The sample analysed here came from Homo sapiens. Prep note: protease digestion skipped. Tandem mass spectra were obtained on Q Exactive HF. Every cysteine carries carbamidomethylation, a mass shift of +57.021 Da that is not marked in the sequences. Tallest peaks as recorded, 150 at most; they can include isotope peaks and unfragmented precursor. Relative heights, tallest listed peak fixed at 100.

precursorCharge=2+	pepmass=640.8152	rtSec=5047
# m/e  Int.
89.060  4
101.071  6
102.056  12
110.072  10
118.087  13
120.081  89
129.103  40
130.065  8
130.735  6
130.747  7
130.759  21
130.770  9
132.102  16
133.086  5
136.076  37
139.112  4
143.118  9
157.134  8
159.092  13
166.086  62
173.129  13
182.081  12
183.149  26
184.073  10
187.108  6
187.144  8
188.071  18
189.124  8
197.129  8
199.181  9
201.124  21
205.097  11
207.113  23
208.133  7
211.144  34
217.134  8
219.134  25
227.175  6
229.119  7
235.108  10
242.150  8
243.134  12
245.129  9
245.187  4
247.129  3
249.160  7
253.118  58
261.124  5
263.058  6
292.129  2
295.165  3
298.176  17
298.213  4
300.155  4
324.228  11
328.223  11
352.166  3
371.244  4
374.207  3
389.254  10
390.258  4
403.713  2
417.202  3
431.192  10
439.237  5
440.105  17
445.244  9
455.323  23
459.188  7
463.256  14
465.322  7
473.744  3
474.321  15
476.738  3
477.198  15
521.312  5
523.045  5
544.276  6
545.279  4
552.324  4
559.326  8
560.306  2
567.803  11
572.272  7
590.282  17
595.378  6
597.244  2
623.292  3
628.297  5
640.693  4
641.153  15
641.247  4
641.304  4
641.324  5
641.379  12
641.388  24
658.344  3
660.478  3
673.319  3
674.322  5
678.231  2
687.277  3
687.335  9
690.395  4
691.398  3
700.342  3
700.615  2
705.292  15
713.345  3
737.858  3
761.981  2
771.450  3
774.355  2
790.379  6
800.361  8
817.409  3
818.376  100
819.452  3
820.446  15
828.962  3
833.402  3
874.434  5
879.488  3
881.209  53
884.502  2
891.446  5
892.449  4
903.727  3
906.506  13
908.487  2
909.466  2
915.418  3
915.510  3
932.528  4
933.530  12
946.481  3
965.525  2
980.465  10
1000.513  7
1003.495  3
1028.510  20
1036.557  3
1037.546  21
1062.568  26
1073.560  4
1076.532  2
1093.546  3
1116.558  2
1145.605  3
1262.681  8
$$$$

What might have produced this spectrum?
IPYSEPMPLSF 99%

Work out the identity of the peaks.
b7 818.376, imm. F 120.081, y1 166.086, y2 253.118, imm. Y 136.076, b2 211.144, a2 183.149, b9 1028.510, int(PLS) 298.176, b5 590.282, int(PYSEPM) 705.292, int(PYSE) 477.198, y4 463.256, imm. E 102.056, y2-H2O 235.108, b6 687.335, y4-H2O 445.244, b7-H2O 800.361, a9 1000.513, b5-H2O 572.272, a7 790.379, int(PMPL) 439.237, b3 374.207

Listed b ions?
b2, b3, b5, b6, b7 and b9.